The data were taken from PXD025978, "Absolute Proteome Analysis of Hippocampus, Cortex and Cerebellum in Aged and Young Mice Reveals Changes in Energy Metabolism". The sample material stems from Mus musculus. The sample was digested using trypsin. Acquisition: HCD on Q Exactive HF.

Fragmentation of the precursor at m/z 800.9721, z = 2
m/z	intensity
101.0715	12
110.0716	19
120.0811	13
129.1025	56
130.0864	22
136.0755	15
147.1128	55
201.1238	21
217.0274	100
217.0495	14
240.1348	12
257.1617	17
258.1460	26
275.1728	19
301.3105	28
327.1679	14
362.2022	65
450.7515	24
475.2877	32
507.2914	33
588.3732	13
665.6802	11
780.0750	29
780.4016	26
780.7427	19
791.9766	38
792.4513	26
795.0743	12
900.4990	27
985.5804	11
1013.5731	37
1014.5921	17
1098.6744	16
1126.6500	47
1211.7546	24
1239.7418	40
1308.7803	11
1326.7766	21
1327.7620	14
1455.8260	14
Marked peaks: 147.1128 y1 +K | 275.1728 y2 +Q | 362.2022 y3 +S | 475.2877 y4 +L | 588.3732 y5 +L | 900.4990 b9 | 450.7515 b9++ | 1013.5731 b10 +L | 507.2914 b10++ | 1126.6500 b11 +L | 1239.7418 b12 +L | 1326.7766 b13 +S | 129.1025 y1-H2O | 130.0864 y1-NH3 | 257.1617 y2-H2O | 258.1460 y2-NH3 | 1308.7803 b13-H2O | 985.5804 a10 | 1211.7546 a12 | 791.9766 p-H2O++ | 792.4513 p-NH3++ | 201.1238 internal LS | 101.0715 immonium Q
Best hit: IRSAVGSTQLLLSQK
Posterior probability: 90%
PTMs: none; Molecular formula: C69H125N21O22; Theoretical neutral mass: 1599.9308 Da; Mass error: -0.7 ppm; Cleavages seen: 6 of 14; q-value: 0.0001; Precursor neutral mass: 1599.930 Da